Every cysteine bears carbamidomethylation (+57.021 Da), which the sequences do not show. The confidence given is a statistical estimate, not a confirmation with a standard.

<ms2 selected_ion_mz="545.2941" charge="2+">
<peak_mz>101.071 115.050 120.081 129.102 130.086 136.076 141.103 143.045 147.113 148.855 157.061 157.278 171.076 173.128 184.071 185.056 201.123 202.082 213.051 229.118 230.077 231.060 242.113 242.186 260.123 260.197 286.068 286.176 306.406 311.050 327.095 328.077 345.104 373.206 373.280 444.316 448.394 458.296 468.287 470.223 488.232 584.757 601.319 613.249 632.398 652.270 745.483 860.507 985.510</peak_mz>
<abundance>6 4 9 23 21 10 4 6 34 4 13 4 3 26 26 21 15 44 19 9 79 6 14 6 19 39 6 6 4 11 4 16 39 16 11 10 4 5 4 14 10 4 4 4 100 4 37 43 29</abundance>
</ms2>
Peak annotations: {"y1 +K": 147.113, "y2 +L": 260.197, "y3 +I": 373.280, "y4 +A": 444.316, "y6 +ST": 632.398, "y7 +L": 745.483, "y8 +D": 860.507, "b2 +ND": 230.077, "b3 +D": 345.104, "y1-H2O": 129.102, "y1-NH3": 130.086, "y2-H2O": 242.186, "b2-NH3": 213.051, "b3-H2O": 327.095, "b3-NH3": 328.077, "a2": 202.082, "internal-LS-CO": 173.128, "internal-LS": 201.123, "internal-DL": 229.118, "internal-DD": 231.060, "internal-STA-H2O": 242.113, "internal-STA": 260.123, "internal-TAI": 286.176, "internal-LSTA": 373.206}
Putative IDs:
#1 NDDLSTAILK: 0.99
PTMs: none
Calculated mass: 1088.5714 Da
Precursor error: +2.1 ppm
Cleavages seen: 7 of 9

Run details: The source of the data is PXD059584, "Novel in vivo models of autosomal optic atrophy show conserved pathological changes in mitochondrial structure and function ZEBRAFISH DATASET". Source organism: Danio rerio. Sample conditions: material: larval heads. Digest: trypsin. What were the spectra measured on? Q Exactive. Fragment m/z values are singly charged equivalents where a charge could be assigned, and as recorded otherwise.